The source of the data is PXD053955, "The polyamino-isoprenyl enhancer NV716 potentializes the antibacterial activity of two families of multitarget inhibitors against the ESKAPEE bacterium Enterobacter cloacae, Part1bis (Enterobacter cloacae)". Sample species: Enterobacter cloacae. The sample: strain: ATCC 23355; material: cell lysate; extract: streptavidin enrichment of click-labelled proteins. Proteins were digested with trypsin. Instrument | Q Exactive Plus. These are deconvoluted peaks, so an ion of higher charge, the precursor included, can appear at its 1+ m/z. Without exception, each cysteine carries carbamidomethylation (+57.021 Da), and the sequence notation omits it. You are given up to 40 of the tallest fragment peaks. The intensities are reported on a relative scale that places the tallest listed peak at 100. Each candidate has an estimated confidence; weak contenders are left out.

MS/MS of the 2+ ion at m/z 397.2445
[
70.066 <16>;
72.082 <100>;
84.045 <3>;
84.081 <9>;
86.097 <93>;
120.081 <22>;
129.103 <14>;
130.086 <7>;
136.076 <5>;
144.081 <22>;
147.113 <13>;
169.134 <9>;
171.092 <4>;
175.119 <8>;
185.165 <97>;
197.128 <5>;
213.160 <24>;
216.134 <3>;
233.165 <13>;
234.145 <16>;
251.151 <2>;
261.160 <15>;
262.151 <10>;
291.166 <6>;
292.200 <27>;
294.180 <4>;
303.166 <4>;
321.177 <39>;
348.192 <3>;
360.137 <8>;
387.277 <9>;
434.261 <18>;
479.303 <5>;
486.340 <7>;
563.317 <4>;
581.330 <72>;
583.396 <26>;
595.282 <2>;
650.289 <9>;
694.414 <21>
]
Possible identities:
1) VLFLSSK (prob. 0.99)
Modified residues: none | Formula: C38H64N8O10 | Precursor mass error: -0.1 ppm | Matched intensity: 77% | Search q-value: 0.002 | Measured neutral mass: 792.474 Da
Matched peaks:
mz,ion
72.082,immonium V
185.165,a2
86.097,immonium L/I
581.330,y5
321.177,y3
213.160,b2
120.081,immonium F
694.414,y6
434.261,y4
234.145,y2
261.160,int LF
129.103,y1-18
147.113,y1
233.165,int LF-28
84.081,immonium K-17
130.086,y1-17
291.166,y5^2
563.317,y5-18
303.166,y3-18
348.192,int FLS
216.134,y2-18